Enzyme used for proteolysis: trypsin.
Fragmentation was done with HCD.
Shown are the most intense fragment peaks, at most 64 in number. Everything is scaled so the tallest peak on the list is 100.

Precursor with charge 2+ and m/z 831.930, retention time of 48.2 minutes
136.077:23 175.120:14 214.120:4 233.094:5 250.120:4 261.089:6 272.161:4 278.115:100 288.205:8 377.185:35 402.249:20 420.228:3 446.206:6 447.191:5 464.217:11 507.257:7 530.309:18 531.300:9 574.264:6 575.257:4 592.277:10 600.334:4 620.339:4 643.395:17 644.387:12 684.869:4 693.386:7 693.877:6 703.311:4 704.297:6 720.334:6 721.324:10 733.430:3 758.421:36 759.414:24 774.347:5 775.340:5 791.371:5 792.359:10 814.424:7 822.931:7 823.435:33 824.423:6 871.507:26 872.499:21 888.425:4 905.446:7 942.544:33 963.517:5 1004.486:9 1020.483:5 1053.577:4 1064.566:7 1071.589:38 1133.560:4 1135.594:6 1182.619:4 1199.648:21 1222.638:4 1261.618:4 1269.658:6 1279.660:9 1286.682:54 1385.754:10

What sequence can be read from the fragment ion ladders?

For the precursor at m/z 831.930 in charge state 2+, the neutral mass is 1661.845 Da.

Stepping through the y ions from the C-terminus, beginning from water plus a proton (19.018):
y1 175.120: +156.102 = R
y2 288.205: +113.085 = L/I
y3 402.249: +114.044 = N
y4 530.309: +128.060 = Q
y5 643.395: +113.086 = L/I
y6 758.421: +115.026 = D
y7 871.507: +113.086 = L/I
y8 942.544: +71.037 = A
y9 1071.589: +129.045 = a gap consistent with E
y10 1199.648: +128.059 = Q
y11 1286.682: +87.034 = S
y12 1385.754: +99.072 = V
From the last y ion up to MH+: 277.10 = a gap (could be N + Y, in either order)

b ions read from the N-terminal end; the starting point is a proton (1.007):
b2 278.115: +277.108 = a gap (could be N + Y, in either order)
b3 377.185: +99.070 = V
b4 464.217: +87.032 = S
b5 592.277: +128.060 = Q
b6 721.324: +129.047 = a gap consistent with E
b7 792.359: +71.035 = A
b8 905.446: +113.087 = L/I
b10 1133.560: +228.114 = a gap (could be D + L/I, or E + V, in either order)
b11 1261.618: +128.058 = Q
How far from the last b ion to MH+ minus water? 383.22 = a stretch that the mass alone does not identify

Putting the steps together: (277.108 Da)VSQ(129.047 Da)ALDLQNLR. This is not a full sequence. L is written for L/I.

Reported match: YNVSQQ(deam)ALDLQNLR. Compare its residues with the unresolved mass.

YN weighs 277.106, for the gap of 277.108.
Q(deam) weighs 129.043, for the gap of 129.047.
Total: 1661.837 Da calculated, 1661.845 Da from the precursor.

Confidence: high, 99%
Peak identities:
  278.115 b_2
  1286.682 y_11
  1071.589 y_9
  758.421 y_6
  377.185 b_3
  942.544 y_8
  871.507 y_7
  136.077 imm(Y)
  1199.648 y_10
  402.249 y_3
  530.309 y_4
  643.395 y_5
  175.120 y_1
  464.217 b_4
  792.359 b_7
  721.324 b_6
  1385.754 y_12
  592.277 b_5
  288.205 y_2
  693.386 y_12++
  822.931 precursor-H2O++
  905.446 b_8
  261.089 b_2-NH3
  574.264 b_5-H2O
  704.297 b_6-NH3
  446.206 b_4-H2O
  1269.658 y_11-NH3
  775.340 b_7-NH3
  447.191 b_4-NH3
  774.347 b_7-H2O
  1182.619 y_10-NH3
  703.311 b_6-H2O
  250.120 a_2
  888.425 b_8-NH3
  1133.560 b_10
  575.257 b_5-NH3
  1261.618 b_11
  684.869 y_12-NH3++
  1053.577 y_9-H2O
  214.120 internal NV